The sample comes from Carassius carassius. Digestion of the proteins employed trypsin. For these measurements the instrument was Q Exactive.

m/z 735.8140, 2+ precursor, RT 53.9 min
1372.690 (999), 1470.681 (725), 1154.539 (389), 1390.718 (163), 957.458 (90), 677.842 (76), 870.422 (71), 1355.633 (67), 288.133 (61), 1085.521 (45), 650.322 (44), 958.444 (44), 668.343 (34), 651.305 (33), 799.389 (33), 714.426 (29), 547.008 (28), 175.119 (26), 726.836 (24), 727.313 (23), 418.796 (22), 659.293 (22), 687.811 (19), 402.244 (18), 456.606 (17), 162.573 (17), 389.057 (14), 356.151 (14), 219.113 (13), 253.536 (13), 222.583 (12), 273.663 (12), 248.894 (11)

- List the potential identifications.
  AFS(ph)QSAMHNLER, firm

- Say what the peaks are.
  y1 at 175.119, y5 at 668.343, y6 at 799.389, y7 at 870.422, y8 at 957.458, y9 at 1085.521, b2 at 219.113, y10-H3PO4 at 1154.539, y11-H3PO4(2+) at 651.305, b3-H3PO4 at 288.133